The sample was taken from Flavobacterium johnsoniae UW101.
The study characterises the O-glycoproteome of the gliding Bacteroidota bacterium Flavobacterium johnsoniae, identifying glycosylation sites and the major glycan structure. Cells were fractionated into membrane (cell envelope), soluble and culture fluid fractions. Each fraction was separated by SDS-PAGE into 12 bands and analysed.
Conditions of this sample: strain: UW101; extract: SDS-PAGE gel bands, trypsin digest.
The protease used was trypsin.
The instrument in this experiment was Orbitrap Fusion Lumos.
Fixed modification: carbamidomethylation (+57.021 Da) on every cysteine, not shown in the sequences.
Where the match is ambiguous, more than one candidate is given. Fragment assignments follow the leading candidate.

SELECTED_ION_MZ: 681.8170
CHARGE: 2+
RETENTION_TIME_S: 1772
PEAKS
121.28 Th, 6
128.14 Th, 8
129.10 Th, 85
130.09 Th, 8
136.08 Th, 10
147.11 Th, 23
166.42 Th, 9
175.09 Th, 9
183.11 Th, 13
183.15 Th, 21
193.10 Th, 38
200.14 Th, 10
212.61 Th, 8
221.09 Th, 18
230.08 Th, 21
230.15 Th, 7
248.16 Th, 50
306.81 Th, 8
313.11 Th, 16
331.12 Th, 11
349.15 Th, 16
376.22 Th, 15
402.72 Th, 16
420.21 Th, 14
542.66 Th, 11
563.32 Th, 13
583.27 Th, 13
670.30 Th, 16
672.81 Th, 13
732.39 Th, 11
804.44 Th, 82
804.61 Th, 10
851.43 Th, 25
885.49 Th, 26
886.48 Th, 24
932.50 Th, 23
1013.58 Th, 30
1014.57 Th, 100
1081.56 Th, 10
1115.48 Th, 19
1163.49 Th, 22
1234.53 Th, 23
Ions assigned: 147.11 y(1); 248.16 y(2); 420.21 y(4); 583.27 y(5); 670.30 y(6); 1163.49 y(10); 1234.53 y(11); 200.14 b(2); 1115.48 b(10); 129.10 y(1)-H2O; 130.09 y(1)-NH3; 230.15 y(2)-H2O; 183.11 b(2)-NH3; 672.81 p-H2O(2+); 136.08 immonium Y
Potential peptides: {"KAGSW(+15.99)FSYGDTK": "likely, 70%"}
Precursor neutral mass: 1361.619 Da